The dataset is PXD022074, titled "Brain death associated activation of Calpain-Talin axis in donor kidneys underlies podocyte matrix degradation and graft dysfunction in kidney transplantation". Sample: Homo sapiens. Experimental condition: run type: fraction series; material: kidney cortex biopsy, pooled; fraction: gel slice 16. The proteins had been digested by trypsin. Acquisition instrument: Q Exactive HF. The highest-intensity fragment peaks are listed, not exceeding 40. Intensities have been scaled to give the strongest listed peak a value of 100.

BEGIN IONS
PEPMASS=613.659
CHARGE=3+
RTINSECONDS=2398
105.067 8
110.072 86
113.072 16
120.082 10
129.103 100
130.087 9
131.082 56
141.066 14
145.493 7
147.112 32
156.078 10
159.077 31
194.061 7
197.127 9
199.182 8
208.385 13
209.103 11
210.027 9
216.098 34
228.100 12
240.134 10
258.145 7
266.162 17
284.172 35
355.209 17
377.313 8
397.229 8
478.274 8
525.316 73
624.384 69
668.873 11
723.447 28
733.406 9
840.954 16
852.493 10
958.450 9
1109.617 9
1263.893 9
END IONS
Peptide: GTSQENIEKEVVGIAHK (confidence 99%)
Theoretical neutral mass: 1837.9534 Da | Bond coverage: 11 of 16 | Organism: Homo sapiens | Measured neutral mass: 1837.955 Da | Order not shown by the fragments: G1-T2, S3-Q4, N6-I7, E8-K9, G13-I14
Peak labels: imm. H 110.072, y1-18 129.103, y1-17 130.087, a2 131.082, b2-18 141.066, y1 147.112, b2 159.077, int. AH 209.103, int. SQ 216.098, b3-18 228.100, int. EK-18 240.134, int. EK 258.145, y2-18 266.162, y2 284.172, y3 355.209, y5 525.316, y6 624.384, y12^2 668.873, y7 723.447, y13^2 733.406, y15^2 840.954, y8 852.493, y10 1109.617